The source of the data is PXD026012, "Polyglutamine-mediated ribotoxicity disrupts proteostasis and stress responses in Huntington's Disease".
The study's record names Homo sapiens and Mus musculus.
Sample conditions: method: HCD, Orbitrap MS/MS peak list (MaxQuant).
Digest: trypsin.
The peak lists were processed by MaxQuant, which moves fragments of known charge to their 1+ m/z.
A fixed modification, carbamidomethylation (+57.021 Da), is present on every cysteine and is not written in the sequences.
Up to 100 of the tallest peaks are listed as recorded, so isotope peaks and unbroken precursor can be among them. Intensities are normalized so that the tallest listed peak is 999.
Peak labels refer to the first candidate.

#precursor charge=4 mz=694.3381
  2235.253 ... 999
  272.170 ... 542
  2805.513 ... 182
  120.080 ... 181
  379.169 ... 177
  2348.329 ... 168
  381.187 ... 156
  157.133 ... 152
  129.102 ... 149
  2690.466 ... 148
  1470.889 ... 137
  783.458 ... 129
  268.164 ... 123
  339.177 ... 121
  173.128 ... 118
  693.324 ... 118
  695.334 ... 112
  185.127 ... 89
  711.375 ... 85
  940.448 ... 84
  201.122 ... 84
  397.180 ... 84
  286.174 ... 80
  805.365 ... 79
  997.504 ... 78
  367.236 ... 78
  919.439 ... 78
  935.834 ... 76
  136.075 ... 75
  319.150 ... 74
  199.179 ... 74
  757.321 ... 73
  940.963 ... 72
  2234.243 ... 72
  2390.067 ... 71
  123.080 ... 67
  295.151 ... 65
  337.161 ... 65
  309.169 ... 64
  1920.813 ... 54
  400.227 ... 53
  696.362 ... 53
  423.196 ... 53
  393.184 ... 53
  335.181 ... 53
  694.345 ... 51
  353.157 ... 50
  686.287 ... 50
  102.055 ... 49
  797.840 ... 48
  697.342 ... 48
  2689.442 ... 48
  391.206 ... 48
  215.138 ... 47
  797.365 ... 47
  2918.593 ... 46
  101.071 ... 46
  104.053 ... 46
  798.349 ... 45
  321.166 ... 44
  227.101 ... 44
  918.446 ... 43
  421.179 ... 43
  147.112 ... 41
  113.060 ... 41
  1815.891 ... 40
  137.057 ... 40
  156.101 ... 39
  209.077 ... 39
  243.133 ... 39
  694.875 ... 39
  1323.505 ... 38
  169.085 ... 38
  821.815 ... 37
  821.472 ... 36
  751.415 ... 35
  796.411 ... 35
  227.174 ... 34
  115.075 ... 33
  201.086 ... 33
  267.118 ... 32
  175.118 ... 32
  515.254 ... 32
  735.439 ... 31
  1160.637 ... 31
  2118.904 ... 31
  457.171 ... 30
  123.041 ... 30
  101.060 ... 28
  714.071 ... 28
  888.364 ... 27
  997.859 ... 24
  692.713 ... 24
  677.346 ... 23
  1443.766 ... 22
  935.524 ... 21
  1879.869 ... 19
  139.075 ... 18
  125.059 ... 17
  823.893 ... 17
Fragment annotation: nothing assigned
What it could be: unidentified
Precursor neutral mass: 2773.323 Da